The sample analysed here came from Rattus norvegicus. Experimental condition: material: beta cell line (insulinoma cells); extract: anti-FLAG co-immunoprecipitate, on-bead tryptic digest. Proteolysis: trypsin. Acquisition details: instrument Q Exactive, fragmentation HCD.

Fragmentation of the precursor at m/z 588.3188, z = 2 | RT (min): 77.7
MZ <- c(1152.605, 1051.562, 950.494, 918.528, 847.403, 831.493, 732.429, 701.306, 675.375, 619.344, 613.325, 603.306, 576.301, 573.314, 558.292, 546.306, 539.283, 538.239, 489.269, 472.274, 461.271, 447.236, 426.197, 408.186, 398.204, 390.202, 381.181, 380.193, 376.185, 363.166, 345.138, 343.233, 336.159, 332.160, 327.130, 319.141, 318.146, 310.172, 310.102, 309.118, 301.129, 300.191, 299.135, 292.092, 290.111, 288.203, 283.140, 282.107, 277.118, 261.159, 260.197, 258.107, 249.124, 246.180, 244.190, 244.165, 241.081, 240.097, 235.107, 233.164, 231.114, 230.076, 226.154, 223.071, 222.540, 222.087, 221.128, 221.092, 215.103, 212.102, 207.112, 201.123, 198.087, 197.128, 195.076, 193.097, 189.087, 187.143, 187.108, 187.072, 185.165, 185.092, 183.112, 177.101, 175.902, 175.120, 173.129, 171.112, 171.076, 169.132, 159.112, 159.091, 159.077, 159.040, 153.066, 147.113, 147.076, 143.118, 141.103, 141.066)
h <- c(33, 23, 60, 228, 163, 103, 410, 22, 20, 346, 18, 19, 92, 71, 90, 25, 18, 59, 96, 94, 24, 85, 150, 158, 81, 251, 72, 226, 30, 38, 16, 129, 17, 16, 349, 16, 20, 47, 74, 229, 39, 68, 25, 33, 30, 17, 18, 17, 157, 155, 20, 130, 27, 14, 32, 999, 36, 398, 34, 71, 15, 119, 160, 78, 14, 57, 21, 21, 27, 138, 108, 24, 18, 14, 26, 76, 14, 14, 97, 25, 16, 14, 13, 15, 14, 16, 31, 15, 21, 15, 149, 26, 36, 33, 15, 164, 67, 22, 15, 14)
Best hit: EQSVLFEVPK
Confidence: 99%
Close rivals: -
Calculated monoisotopic mass: 1174.6234 Da; Error: -0.3 ppm; Explained intensity: 60%; Protein: Synaptotagmin-like protein 4 (Sytl4, Q8VHQ7); Protein positions: 178-187; Species: Rattus norvegicus
Marked peaks: [(147.113, "y1"), (159.112, "int(SV-28)"), (169.132, "int(VP-28)"), (187.108, "int(SV)"), (197.128, "int(VP)"), (226.154, "y2-18"), (233.164, "int(LF-28)"), (240.097, "b2-18"), (241.081, "b2-17"), (244.165, "y2"), (249.124, "int(FE-28)"), (258.107, "b2"), (261.159, "int(LF)"), (277.118, "int(FE)"), (300.191, "int(SVL)"), (310.172, "y5^2"), (327.130, "b3-18"), (343.233, "y3"), (345.138, "b3"), (376.185, "int(FEV)"), (390.202, "int(LFE)"), (426.197, "b4-18"), (472.274, "y4"), (489.269, "int(VLFE)"), (539.283, "b5-18"), (619.344, "y5"), (732.429, "y6"), (831.493, "y7"), (918.528, "y8")]